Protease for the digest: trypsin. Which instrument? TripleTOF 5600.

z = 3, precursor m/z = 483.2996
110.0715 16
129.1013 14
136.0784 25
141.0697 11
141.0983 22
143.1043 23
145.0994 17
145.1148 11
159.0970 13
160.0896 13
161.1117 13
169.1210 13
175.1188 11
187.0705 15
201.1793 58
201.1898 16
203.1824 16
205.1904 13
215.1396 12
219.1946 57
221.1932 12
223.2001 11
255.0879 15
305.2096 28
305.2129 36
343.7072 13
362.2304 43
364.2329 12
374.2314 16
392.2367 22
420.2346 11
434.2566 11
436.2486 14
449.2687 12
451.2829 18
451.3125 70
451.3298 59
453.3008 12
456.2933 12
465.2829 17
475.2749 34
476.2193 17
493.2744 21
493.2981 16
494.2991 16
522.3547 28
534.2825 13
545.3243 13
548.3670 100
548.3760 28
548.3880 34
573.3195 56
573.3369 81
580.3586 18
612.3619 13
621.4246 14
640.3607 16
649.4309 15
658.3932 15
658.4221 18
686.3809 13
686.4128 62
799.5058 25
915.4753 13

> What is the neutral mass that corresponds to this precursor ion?
It is 1446.877 Da, since (m/z − 1.00728) × 3 gives that value.

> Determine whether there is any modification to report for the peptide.
Yes (an iTRAQ 8-plex tag on the N-terminus and an iTRAQ 8-plex tag on K8).

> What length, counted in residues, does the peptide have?
8 residues long.

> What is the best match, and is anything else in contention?
1. [+304.2054]-GPNLLTPK[+304.2054] - 99%

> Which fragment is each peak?
305.2129 [whole tag], 362.2304 [b1], 451.3125 [y1], 545.3243 [a3], 548.3670 [y2], 573.3369 [b3], 649.4309 [y3], 658.4221 [a4], 686.4128 [b4], 799.5058 [b5]

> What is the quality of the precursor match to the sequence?
-17.2 ppm, based on a calculated m/z of 483.3079.

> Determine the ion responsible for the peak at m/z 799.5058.
m/z 799.5058 is labelled b5, which refers to the first 5 residues (GPNLL), charge 1+.